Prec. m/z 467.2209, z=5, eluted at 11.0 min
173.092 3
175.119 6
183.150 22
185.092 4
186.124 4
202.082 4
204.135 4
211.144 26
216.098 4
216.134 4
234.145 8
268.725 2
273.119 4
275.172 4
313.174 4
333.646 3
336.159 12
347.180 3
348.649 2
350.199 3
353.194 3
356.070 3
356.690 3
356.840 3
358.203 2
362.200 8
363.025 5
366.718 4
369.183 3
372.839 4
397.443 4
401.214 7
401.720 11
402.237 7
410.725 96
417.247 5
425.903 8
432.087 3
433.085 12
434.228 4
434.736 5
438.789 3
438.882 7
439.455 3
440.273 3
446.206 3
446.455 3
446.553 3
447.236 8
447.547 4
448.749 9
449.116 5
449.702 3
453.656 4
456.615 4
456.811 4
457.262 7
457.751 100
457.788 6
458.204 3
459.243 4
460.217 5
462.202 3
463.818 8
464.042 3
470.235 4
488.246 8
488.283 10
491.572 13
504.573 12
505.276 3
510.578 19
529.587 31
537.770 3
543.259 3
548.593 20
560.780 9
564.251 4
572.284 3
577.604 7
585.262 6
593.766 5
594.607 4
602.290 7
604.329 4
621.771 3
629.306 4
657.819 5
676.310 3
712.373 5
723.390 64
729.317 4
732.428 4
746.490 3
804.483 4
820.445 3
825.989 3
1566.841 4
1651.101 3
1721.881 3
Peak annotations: {"204.135": "y2 +GK", "275.172": "y3 +A", "417.247": "y5 +AA", "488.283": "y6 +A", "313.174": "y7(2+) +H", "712.373": "y8 +S", "356.690": "y8(2+)", "434.736": "y10(2+) +GV", "560.780": "y12(2+) +HD", "629.306": "y13(2+) +H", "657.819": "y14(2+) +G", "438.882": "y14(3+)", "491.572": "y16(3+) +GT", "510.578": "y17(3+) +G", "529.587": "y18(3+) +G", "548.593": "y19(3+) +G", "577.604": "y20(3+) +S", "216.134": "b2 +KS", "401.214": "b4 +NA", "488.246": "b5 +S", "602.290": "b6 +N", "186.124": "y2-H2O", "470.235": "b5-H2O", "585.262": "b6-NH3", "336.159": "b7-H2O(2+)", "463.818": "precursor-NH3(5+)", "202.082": "internal SGG", "216.098": "internal GGT", "273.119": "internal SNA"}
Match: KSNASNSGGGGTGHHDGVSHAAAAGK
Conf.: very high, 99%
Mods: none
Elemental formula: C92H146N36O36
Calculated mass: 2331.0700 Da
Matched intensity: 28%
Backbone bonds with an ion: 18 of 25
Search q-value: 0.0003
From protein: Protein lingerer (lig, Q86S05)
Measured neutral mass: 2331.068 Da

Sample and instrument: The sample was prepared from Drosophila melanogaster. Conditions of this sample: strain: S2R+; material: cells; genotype: control knockdown (lacZ dsRNA). Enzyme used for proteolysis: trypsin. Setup: Q Exactive Plus, HCD.